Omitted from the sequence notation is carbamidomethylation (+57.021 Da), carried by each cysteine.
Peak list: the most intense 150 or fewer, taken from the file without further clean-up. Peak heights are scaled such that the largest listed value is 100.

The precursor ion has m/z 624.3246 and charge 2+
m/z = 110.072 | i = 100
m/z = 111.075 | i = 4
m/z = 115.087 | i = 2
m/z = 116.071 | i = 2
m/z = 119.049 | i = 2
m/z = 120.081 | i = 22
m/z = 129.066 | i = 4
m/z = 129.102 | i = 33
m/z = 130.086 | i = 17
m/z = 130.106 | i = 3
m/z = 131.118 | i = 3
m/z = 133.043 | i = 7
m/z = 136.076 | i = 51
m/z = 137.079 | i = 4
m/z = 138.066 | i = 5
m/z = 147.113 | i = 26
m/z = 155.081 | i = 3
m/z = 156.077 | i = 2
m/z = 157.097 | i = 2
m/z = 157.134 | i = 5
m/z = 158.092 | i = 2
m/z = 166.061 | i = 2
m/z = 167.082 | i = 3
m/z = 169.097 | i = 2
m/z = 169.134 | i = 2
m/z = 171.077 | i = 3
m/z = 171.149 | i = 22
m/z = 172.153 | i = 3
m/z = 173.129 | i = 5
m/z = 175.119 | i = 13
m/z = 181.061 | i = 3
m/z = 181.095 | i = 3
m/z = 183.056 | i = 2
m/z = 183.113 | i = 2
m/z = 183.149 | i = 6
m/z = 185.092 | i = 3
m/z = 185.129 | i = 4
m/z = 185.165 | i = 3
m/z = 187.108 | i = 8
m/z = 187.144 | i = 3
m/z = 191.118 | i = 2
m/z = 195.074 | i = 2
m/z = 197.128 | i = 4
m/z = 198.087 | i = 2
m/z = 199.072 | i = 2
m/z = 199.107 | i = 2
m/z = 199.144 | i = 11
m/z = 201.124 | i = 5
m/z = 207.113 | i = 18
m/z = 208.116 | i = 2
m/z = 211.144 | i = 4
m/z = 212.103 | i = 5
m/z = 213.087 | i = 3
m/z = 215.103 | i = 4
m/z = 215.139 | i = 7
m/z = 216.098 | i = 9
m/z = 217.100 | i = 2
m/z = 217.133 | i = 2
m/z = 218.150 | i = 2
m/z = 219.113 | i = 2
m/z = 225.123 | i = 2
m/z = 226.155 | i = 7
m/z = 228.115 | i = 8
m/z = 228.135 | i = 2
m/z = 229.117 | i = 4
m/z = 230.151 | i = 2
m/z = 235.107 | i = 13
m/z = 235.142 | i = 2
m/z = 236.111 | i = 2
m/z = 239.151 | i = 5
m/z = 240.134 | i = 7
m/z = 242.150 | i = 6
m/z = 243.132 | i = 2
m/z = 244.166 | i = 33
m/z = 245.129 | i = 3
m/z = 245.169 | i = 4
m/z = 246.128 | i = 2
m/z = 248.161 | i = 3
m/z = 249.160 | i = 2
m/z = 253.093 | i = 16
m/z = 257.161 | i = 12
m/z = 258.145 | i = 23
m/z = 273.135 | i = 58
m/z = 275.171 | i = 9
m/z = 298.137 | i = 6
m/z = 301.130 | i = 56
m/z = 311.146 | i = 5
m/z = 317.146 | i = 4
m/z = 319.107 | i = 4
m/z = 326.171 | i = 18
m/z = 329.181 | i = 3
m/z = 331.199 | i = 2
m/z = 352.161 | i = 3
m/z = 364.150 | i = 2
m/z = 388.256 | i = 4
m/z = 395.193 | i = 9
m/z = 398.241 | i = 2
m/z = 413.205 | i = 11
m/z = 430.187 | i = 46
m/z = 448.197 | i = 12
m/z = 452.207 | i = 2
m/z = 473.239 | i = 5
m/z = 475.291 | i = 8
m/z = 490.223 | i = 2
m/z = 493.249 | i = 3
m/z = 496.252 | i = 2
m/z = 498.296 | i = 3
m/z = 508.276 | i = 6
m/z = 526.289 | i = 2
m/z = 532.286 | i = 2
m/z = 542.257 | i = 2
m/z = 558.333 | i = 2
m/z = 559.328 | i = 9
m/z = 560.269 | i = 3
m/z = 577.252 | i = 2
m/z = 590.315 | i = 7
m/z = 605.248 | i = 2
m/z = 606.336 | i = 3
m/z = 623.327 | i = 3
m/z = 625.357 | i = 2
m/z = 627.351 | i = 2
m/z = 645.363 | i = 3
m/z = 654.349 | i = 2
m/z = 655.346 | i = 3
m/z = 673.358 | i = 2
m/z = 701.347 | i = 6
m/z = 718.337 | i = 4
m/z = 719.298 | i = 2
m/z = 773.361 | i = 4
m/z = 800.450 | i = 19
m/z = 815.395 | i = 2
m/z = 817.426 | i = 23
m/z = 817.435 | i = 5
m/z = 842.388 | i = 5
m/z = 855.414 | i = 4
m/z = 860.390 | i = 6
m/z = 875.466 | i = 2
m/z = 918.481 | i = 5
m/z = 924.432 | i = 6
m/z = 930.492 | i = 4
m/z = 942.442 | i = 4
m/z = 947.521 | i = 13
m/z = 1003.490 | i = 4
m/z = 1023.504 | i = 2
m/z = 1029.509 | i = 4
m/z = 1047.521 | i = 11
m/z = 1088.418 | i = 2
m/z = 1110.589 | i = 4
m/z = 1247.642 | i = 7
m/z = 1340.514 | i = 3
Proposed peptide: HYFPIDSIQK
Certainty: 99%
Modified residues: none
Theoretical neutral mass: 1246.6346 Da
Error: +0.0 ppm
Matched intensity: 56%
Cleavages seen: 8 of 9
Neutral mass: 1246.635 Da
Fragment ions: 147.113 y1+; 275.171 y2+; 388.256 y3+; 475.291 y4+; 590.315 y5+; 800.450 y7+; 947.521 y8+; 1110.589 y9+; 301.130 b2+; 448.197 b3+; 773.361 b6+; 860.390 b7+; 129.102 y1-H2O+; 130.086 y1-NH3+; 257.161 y2-H2O+; 258.145 y2-NH3+; 930.492 y8-NH3+; 430.187 b3-H2O+; 842.388 b7-H2O+; 273.135 a2+; 1247.642 p+; 173.129 SI-CO internal; 183.113 SI-H2O internal; 183.149 PI-CO internal; 201.124 SI internal; 211.144 PI internal; 217.133 FP-CO internal; 229.117 ID internal; 242.150 IQ internal; 245.129 FP internal; 326.171 PID internal; 329.181 SIQ internal; 413.205 PIDS internal; 473.239 FPID internal; 526.289 PIDSI internal; 654.349 PIDSIQ internal; 110.072 H immonium; 120.081 F immonium; 136.076 Y immonium; 111.075 H immonium M+1; 130.106 y1-H2O+ M+1; 137.079 Y immonium M+1

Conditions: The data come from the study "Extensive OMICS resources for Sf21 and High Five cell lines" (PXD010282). The study's record names Spodoptera frugiperda and Trichoplusia ni. The sample: strain: Sf21; material: cells; extract: tryptic peptides, high pH reversed-phase prefractionated; method: MaxQuant Andromeda peak list, HCD FTMS. Digestion enzyme: trypsin. Note that fragments of known charge are reported as if singly charged.